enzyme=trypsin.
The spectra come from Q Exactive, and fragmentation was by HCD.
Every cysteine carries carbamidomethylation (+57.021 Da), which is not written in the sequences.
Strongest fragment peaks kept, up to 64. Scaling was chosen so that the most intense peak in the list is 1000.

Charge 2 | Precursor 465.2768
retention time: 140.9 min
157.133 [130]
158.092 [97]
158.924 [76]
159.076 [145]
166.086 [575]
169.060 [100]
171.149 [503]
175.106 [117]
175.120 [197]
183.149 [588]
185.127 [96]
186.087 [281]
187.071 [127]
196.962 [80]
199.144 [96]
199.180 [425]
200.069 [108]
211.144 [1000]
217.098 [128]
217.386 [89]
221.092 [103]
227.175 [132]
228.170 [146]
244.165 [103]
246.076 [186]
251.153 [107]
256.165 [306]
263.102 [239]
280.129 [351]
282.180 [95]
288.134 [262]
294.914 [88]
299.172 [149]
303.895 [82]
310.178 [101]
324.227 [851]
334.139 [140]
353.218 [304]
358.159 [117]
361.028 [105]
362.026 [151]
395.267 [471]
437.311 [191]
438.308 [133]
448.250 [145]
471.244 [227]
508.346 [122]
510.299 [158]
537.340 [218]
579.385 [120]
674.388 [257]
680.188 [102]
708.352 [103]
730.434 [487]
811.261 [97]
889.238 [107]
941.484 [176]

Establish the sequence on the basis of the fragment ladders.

Converting the precursor at m/z 465.2768 (2+) to neutral mass gives 928.539 Da.

y ions read from the C-terminal end; the starting point is water plus a proton (19.018):
y1 166.086: +147.068 = F
y2 280.129: +114.043 = N
y? 674.388: +394.259 = a gap that this step does not resolve
Whole peptide (MH+) minus the last y ion: 255.16 = possibly R + V (order not shown)

b fragments, read from the N-terminus, starting with one proton (1.007):
b? 256.165: +255.158 = possibly R + V (order not shown)
b? 353.218: +97.053 = P
b? 579.385: +226.167 = possibly L/I + L/I
From the final b ion to the full peptide (MH+, water subtracted): 332.15 = a gap that this step does not resolve

From b 579.385, y 280.129 and the neutral mass: 71.04 = A

Together the steps give <255.158>P<226.167>ANF, with each open stretch written as its mass.

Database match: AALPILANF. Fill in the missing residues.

255.158 = AAL (calculated 255.158)
226.167 = IL (calculated 226.168)
The peptide's calculated mass is 928.538 Da.

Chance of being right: 0.99
Labelled peaks: y1 (166.086), a3 (228.170), b3 (256.165), y2-NH3 (263.102), y2 (280.129), y3-NH3 (334.139), b4 (353.218), b6 (579.385), y6 (674.388)